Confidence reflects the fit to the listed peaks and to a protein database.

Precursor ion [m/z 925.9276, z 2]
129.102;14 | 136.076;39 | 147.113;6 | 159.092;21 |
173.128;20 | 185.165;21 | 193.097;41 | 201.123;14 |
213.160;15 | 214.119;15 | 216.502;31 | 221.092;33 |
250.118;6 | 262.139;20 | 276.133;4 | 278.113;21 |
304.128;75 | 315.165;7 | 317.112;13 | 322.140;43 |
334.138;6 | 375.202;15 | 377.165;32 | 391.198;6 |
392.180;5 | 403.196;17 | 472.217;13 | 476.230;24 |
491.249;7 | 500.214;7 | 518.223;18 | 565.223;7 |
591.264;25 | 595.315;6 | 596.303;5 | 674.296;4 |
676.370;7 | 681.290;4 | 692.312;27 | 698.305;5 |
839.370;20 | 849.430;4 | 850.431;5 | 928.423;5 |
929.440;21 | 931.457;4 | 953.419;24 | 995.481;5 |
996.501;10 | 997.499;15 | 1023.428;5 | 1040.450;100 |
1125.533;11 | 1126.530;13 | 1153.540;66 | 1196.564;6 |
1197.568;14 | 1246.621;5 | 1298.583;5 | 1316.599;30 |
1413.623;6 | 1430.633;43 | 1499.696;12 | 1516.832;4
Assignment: GYTVNYISNFTDVDDK - near certain
PTMs: none
Molecular formula: C82H119N19O30
Backbone bonds with an ion: 14 of 15
Species: Streptococcus mutans
Residues whose order the peaks leave open: G1-Y2
Fragment ions:
y1 147.11
y2 262.14
y3 377.17
y4 476.23
y5 591.26
y6 692.31
y7 839.37
y8 953.42
y9 1040.45
y10 1153.54
y11 1316.60
y12 1430.63
b2 221.09
b3 322.14
b6 698.31
y1-H2O 129.10
y6-H2O 674.30
y9-NH3 1023.43
y11-H2O 1298.58
y12-NH3 1413.62
b3-H2O 304.13
b4-H2O 403.20
b5-NH3 518.22
b6-NH3 681.29
a2 193.10
internal TV-CO 173.13
internal TV 201.12
internal VN 214.12
internal NY-CO 250.12
internal NY 278.11
internal TVN 315.17
internal NYI 391.20
Imm-Y 136.08

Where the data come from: Sample origin: Streptococcus mutans serotype C. Bligh and Dyer protein extraction, trypsin/Lys-C digestion, nanoLC on C18 with a 260 min gradient, Q Exactive HF Orbitrap, label-free, data-dependent acquisition. The proteins were cleaved with trypsin. Data acquired on Q Exactive HF.